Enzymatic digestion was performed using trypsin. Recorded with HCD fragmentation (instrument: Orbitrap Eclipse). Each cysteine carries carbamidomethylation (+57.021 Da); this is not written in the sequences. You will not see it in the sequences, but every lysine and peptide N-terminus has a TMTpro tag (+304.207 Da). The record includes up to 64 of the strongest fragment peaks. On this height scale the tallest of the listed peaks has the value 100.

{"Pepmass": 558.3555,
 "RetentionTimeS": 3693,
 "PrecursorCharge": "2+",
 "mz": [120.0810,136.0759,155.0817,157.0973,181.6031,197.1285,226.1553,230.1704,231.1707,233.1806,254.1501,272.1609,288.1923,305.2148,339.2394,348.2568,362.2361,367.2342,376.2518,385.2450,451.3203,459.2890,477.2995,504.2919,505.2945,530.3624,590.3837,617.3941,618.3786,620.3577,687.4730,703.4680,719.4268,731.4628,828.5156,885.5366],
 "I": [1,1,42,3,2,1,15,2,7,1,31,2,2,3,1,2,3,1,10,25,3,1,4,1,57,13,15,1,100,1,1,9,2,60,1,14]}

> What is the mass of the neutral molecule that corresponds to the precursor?
A neutral mass of 1114.696 Da follows from (m/z − 1.00728) × 2.

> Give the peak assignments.
231.17 y2 +VL; 288.19 y3 +G; 385.25 y4 +P; 376.25 b1 +A; 505.29 b2 +E; 618.38 b3 +I; 731.46 b4 +I; 828.52 b5 +P; 885.54 b6 +G; 367.23 y4-H2O; 348.26 a1; 477.30 a2; 590.38 a3; 703.47 a4; 155.08 internal PG; 157.10 internal GV; 254.15 internal PGV; 305.21 whole tag

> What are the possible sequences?
AEIIPGVL
ID confidence: 99%
Competing matches: none in contention

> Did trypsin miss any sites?
Count: 0.